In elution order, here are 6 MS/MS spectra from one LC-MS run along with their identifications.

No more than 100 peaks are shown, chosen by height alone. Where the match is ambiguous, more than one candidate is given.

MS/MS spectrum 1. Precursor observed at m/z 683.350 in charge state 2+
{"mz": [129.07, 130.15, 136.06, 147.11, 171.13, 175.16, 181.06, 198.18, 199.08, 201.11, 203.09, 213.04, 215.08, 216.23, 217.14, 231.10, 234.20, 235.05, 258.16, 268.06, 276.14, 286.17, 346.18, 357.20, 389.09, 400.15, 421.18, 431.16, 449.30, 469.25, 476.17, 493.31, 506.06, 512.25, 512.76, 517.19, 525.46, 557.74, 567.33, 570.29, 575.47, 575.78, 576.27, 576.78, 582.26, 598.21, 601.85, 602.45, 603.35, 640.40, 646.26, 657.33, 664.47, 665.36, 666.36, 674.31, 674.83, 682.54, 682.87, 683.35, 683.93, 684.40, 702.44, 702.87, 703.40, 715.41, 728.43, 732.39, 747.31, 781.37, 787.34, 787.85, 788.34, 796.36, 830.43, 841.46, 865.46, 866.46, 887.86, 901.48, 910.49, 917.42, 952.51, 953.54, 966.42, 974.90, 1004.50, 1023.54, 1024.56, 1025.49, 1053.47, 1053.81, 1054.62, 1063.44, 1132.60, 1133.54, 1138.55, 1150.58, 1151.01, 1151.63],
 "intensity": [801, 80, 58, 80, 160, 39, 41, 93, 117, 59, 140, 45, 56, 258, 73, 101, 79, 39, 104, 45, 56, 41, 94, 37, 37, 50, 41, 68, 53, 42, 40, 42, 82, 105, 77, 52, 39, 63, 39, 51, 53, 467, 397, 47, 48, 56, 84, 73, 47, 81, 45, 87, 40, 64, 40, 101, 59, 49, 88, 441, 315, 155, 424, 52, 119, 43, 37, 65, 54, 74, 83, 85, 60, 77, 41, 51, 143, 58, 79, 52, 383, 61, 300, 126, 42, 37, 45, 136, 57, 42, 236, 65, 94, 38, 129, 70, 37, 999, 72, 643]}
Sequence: SKPTSYPELESK (99%)
Calculated mass: 1364.6824 Da | Share of listed intensity explained: 40% | Bond coverage: 7 of 11 | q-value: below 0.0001 | Neutral mass: 1364.685 Da
Fragment assignments:
  129.07 y1-H2O
  136.06 Y immonium
  147.11 y1
  198.18 b2-H2O
  199.08 b2-NH3
  216.23 b2
  234.20 y2
  346.18 y3-NH3
  575.78 y10++
  664.47 b6
  674.31 parent-H2O++
  702.44 y6
  865.46 y7
  866.46 y7 M+1
  952.51 y8
  953.54 y8 M+1
  1053.47 y9
  1132.60 b10
  1150.58 y10

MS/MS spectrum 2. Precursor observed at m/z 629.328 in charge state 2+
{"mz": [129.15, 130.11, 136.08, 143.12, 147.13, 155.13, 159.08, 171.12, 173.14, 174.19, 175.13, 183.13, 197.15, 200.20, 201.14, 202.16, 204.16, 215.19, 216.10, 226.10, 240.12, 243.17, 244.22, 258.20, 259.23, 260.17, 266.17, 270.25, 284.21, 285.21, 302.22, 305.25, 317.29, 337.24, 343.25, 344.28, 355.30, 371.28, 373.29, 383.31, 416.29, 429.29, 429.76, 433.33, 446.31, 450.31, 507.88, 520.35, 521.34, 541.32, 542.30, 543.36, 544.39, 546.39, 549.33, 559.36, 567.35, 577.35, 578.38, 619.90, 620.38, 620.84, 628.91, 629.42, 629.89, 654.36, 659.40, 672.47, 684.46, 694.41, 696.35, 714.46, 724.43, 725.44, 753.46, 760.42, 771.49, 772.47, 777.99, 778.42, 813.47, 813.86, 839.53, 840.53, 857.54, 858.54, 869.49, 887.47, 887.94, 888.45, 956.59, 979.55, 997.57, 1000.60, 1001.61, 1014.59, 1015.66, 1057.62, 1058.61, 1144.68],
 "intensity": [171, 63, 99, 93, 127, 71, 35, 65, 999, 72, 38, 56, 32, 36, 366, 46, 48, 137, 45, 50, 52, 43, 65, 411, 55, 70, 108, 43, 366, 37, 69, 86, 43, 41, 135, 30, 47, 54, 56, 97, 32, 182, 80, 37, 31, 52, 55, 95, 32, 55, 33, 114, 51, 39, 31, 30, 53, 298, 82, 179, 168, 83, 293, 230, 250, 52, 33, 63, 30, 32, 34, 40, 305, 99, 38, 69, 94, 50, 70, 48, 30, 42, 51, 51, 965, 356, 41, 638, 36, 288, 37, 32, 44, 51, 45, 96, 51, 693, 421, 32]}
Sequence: TVGIYFGSQTGK (99%)
Calculated mass: 1256.6401 Da | Share of listed intensity explained: 46% | Bond coverage: 10 of 11 | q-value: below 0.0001 | Neutral mass: 1256.641 Da
Fragment assignments:
  129.15 y1-H2O
  136.08 Y immonium
  147.13 y1
  173.14 a2
  183.13 b2-H2O
  201.14 b2
  204.16 y2
  240.12 b3-H2O
  258.20 b3
  305.25 y3
  343.25 a4
  371.28 b4
  416.29 y4-NH3
  433.33 y4
  520.35 y5
  521.34 y5 M+1
  559.36 y6-H2O
  577.35 y6
  578.38 y6 M+1
  620.38 parent-H2O++
  724.43 y7
  725.44 y7 M+1
  869.49 y8-H2O
  887.47 y8
  1000.60 y9
  1057.62 y10
  1058.61 y10 M+1

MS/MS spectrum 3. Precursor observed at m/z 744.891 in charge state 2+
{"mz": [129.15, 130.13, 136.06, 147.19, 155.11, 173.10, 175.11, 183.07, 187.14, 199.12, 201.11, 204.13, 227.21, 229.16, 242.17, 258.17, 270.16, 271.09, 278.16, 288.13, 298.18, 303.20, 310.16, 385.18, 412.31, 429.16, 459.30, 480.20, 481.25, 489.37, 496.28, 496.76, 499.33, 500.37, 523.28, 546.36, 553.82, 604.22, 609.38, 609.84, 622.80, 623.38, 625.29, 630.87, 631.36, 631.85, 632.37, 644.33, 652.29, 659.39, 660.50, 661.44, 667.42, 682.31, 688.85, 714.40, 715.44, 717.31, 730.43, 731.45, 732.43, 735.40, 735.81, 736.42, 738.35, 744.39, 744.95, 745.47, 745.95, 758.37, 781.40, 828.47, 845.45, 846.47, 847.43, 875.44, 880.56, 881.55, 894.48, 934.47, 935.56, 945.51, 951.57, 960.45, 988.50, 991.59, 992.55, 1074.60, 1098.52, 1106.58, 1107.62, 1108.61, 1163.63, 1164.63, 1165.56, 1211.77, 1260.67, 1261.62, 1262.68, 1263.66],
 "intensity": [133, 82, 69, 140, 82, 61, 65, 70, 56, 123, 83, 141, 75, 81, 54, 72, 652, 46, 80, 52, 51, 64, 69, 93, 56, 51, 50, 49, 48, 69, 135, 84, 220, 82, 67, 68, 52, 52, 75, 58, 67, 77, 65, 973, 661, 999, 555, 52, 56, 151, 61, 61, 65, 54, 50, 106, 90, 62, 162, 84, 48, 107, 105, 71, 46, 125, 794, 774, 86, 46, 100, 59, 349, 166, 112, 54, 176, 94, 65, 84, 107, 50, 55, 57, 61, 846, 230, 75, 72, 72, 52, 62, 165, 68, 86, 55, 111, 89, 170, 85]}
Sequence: LIPGSSC(cam)DISALQK (99%)
Calculated mass: 1487.7654 Da | Share of listed intensity explained: 17% | Bond coverage: 8 of 13 | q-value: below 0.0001 | Neutral mass: 1487.767 Da
Fragment assignments:
  129.15 y1-H2O
  147.19 y1
  199.12 a2
  227.21 b2
  258.17 y2-NH3
  459.30 y4
  546.36 y5
  631.85 y12++
  659.39 y6
  660.50 y6 M+1
  735.81 parent-H2O++
  934.47 y8
  1108.61 y10
  1165.56 y11
  1262.68 y12
  1263.66 y12 M+1

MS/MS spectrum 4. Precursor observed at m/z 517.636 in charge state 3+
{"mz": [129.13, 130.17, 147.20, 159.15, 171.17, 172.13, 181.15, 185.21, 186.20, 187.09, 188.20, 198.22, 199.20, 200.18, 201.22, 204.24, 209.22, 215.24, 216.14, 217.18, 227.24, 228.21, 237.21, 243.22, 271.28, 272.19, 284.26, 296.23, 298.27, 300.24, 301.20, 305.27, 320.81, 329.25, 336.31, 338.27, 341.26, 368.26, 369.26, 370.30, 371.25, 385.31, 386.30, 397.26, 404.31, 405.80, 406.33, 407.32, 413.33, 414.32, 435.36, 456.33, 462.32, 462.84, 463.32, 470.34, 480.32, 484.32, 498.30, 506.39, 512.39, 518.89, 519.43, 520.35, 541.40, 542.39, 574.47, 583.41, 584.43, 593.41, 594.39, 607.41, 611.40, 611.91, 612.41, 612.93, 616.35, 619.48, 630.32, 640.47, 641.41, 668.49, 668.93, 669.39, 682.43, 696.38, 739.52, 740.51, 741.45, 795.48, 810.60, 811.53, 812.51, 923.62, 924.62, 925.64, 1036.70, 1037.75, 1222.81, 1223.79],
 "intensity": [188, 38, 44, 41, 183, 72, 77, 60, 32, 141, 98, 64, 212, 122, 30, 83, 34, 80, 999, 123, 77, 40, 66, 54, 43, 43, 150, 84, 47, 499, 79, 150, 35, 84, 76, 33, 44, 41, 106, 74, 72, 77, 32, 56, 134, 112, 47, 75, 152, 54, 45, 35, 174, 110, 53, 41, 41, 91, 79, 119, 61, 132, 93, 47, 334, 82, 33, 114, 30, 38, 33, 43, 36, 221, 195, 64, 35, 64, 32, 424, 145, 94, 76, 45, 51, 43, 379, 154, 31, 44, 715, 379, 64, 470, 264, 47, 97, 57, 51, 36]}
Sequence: TNIGEILAVVHVTGK (99%)
Calculated mass: 1549.8828 Da | Share of listed intensity explained: 59% | Bond coverage: 14 of 14 | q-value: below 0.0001 | Neutral mass: 1549.886 Da
Fragment assignments:
  129.13 y1-H2O
  147.20 y1
  187.09 y2-NH3
  198.22 b2-H2O
  199.20 b2-NH3
  204.24 y2
  216.14 b2
  305.27 y3
  320.81 y6++
  329.25 b3
  368.26 b4-H2O
  369.26 b4-NH3
  404.31 y4
  405.80 y8++
  456.33 b9++
  462.32 y9++
  484.32 y14+++
  498.30 b5-NH3
  541.40 y5
  542.39 y5 M+1
  583.41 y11++
  611.40 b6-NH3
  611.91 y12++
  640.47 y6
  641.41 y6 M+1
  668.49 y13++
  739.52 y7
  740.51 y7 M+1
  810.60 y8
  811.53 y8 M+1
  923.62 y9
  924.62 y9 M+1
  1036.70 y10
  1037.75 y10 M+1
  1222.81 y12
  1223.79 y12 M+1

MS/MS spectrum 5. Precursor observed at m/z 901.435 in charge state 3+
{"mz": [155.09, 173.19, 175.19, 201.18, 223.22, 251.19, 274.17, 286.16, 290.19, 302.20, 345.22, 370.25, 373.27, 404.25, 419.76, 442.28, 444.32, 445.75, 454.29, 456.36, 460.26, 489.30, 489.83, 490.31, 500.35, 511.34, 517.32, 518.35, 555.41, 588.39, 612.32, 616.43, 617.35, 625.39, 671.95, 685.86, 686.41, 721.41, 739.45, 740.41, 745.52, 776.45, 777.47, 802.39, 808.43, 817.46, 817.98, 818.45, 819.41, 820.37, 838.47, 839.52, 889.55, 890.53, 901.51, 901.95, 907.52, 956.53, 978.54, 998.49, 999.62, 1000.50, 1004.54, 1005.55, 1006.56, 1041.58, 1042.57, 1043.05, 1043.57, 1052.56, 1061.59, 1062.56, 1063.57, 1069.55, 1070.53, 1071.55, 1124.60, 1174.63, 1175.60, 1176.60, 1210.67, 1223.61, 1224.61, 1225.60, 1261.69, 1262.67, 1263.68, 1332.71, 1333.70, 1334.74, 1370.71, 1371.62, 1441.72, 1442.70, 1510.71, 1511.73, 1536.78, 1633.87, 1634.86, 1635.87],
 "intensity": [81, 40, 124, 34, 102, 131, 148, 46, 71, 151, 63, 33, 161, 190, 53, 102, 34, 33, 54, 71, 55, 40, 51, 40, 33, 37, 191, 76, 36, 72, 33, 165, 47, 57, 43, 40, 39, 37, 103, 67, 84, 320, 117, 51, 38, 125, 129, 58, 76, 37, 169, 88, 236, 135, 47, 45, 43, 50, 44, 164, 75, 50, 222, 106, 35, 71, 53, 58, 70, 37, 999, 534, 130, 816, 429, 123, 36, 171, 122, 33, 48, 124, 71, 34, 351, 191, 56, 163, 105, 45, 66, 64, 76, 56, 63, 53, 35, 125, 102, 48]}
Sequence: HIPYNNVC(cam)APGFASLGDLC(cam)VLNDR (99%)
Calculated mass: 2701.2741 Da | Share of listed intensity explained: 73% | Bond coverage: 21 of 23 | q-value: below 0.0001 | Neutral mass: 2701.283 Da
Fragment assignments:
  175.19 y1
  223.22 a2
  251.19 b2
  290.19 y2
  370.25 b6++
  404.25 y3
  419.76 b7++
  511.34 b4
  517.32 y4
  518.35 y4 M+1
  612.32 b11++
  616.43 y5
  617.35 y5 M+1
  625.39 b5
  685.86 b12++
  739.45 b6
  776.45 y6
  777.47 y6 M+1
  817.46 y15++
  838.47 b7
  839.52 b7 M+1
  889.55 y7
  890.53 y7 M+1
  907.52 b17++
  998.49 b8
  999.62 b8 M+1
  1004.54 y8
  1005.55 y8 M+1
  1041.58 a9
  1043.57 y9-H2O
  1052.56 b9-NH3
  1061.59 y9
  1062.56 y9 M+1
  1069.55 b9
  1070.53 b9 M+1
  1174.63 y10
  1175.60 y10 M+1
  1223.61 b11
  1224.61 b11 M+1
  1261.69 y11
  1262.67 y11 M+1
  1332.71 y12
  1333.70 y12 M+1
  1370.71 b12
  1371.62 b12 M+1
  1441.72 b13
  1442.70 b13 M+1
  1510.71 b14-H2O
  1536.78 y14
  1633.87 y15
  1634.86 y15 M+1

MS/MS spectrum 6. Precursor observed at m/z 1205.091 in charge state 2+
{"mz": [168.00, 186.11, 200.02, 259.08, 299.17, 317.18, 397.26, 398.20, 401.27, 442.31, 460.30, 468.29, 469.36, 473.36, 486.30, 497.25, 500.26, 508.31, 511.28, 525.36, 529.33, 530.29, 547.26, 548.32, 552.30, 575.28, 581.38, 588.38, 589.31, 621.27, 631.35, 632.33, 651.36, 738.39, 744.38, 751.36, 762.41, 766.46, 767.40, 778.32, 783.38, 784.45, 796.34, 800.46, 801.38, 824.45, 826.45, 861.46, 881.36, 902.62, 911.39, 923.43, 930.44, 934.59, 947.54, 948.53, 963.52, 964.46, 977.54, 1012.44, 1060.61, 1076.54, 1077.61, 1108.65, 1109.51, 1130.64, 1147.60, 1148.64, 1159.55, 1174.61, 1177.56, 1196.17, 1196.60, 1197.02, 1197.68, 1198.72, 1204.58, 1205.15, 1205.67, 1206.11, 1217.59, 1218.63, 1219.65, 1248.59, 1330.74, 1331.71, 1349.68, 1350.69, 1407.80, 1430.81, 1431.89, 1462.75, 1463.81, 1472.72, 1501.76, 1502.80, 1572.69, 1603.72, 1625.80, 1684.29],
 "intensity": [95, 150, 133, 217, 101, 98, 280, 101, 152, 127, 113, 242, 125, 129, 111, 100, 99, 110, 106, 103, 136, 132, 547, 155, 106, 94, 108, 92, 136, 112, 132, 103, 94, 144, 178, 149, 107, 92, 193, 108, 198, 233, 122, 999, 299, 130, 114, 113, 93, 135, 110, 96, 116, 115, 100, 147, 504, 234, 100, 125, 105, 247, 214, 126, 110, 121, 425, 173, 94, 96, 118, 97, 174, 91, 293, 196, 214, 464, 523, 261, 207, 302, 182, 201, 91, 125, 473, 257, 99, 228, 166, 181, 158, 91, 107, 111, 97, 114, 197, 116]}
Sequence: QSTPALDAYIMAALYPNEQNAK (99%)
Calculated mass: 2408.1682 Da | Share of listed intensity explained: 43% | Bond coverage: 11 of 21 | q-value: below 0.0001 | Neutral mass: 2408.167 Da
Fragment assignments:
  299.17 b3-H2O
  317.18 b3
  397.26 b4-NH3
  398.20 b4-NH3 M+1
  442.31 y4-H2O
  460.30 y4
  468.29 b5-NH3
  581.38 b6-NH3
  589.31 y5
  766.46 b8-H2O
  767.40 b8-NH3
  783.38 y7-NH3
  784.45 b8
  800.46 y7
  801.38 y7 M+1
  930.44 b9-NH3
  947.54 b9
  963.52 y8
  964.46 y8 M+1
  1060.61 b10
  1076.54 y9
  1077.61 y9 M+1
  1147.60 y10
  1148.64 y10 M+1
  1174.61 b11-NH3
  1196.17 parent-H2O++
  1218.63 y11
  1219.65 y11 M+1
  1331.71 y12-H2O
  1349.68 y12
  1350.69 y12 M+1
  1462.75 y13
  1463.81 y13 M+1
  1625.80 y14

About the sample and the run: The sample originates from Nitrosopumilus maritimus SCM1. Sample conditions: strain: SCM1; material: whole cells; medium: trace metal clean medium with 1 mM ammonia. Digestion was done with trypsin. What were the spectra measured on? Orbitrap Fusion. Expect fragment mass errors of up to 0.5 m/z.